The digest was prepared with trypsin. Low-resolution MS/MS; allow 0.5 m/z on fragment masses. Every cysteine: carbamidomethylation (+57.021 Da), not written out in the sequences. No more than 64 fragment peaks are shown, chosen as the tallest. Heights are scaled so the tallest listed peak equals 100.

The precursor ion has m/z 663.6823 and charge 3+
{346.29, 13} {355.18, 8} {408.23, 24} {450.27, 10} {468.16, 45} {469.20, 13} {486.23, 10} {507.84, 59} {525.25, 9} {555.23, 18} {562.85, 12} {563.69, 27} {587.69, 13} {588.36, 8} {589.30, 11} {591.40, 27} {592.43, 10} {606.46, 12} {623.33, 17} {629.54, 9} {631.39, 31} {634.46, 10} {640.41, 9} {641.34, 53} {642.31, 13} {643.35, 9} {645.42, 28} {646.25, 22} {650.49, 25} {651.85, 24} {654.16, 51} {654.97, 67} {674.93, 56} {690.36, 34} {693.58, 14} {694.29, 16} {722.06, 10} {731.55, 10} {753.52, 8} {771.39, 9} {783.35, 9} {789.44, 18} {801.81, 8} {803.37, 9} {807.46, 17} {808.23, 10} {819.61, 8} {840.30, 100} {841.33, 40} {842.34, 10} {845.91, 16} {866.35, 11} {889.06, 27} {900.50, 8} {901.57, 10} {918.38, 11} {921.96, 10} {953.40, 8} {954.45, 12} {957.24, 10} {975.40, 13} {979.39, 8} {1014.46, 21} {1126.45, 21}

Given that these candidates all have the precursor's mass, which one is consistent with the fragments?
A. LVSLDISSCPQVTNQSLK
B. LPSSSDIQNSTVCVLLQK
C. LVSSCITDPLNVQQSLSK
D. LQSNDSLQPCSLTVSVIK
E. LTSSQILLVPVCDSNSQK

Chosen: A (LVSLDISSCPQVTNQSLK). Looking at matched b and y ions, we get 13 for A, 3 for B, 6 for C, 2 for D and 3 for E.

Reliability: 0.99
Ions assigned:
| m/z | ion |
|---|---|
| 507.84 | y9++ |
| 587.69 | y10++ |
| 589.30 | y5 |
| 623.33 | b6-H2O |
| 631.39 | y11++ |
| 641.34 | b6 |
| 642.31 | b6 isotope |
| 650.49 | b12++ |
| 674.93 | y12++ |
| 690.36 | y6 |
| 731.55 | y13++ |
| 771.39 | y7-H2O |
| 789.44 | y7 |
| 889.06 | y16++ |
| 900.50 | y8-NH3 |
| 921.96 | b17++ |
| 975.40 | b9 |
| 1014.46 | y9 |